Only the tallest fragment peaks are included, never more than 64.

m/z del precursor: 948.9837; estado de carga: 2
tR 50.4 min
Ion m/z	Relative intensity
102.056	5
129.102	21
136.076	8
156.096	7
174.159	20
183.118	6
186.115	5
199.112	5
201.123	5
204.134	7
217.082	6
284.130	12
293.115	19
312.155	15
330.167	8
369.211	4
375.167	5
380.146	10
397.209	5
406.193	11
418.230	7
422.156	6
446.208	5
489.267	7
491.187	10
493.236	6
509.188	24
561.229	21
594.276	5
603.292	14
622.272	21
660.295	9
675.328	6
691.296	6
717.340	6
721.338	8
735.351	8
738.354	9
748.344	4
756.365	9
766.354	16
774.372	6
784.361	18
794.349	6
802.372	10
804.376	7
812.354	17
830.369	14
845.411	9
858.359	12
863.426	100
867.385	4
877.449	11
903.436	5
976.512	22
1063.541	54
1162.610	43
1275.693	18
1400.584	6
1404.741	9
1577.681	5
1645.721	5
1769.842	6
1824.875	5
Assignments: {"y2 +GK": 204.134, "y4 +DV": 418.230, "y5 +A": 489.267, "y8 +PYN": 863.426, "y9 +L": 976.512, "y10 +S": 1063.541, "y11 +V": 1162.610, "y12 +I": 1275.693, "y13 +E": 1404.741, "b2 +IS": 201.123, "b3 +E": 330.167, "b5 +YE": 622.272, "b6 +I": 735.351, "y1-18": 129.102, "y8-18": 845.411, "b3-18": 312.155, "b6-18": 717.340, "a5": 594.276, "int SE": 217.082, "int EY": 293.115, "int PYN": 375.167, "int SEY": 380.146, "int EYE": 422.156, "int SEYE": 509.188, "int PYNAD": 561.229, "int PYNADV": 660.295, "immonium E": 102.056, "immonium Y": 136.076}
Likeliest peptide: ISEYEIVSLPYNADVGK (confidence 99%)
Precursor error: +0.6 ppm | Intensity explained: 61% | Bond coverage: 11 of 16 | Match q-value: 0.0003 | Measured neutral mass: 1895.953 Da | Order not fixed by the main ion series: I1-S2, P10-N12, D14-V15, G16-K17

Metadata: Protease used: trypsin.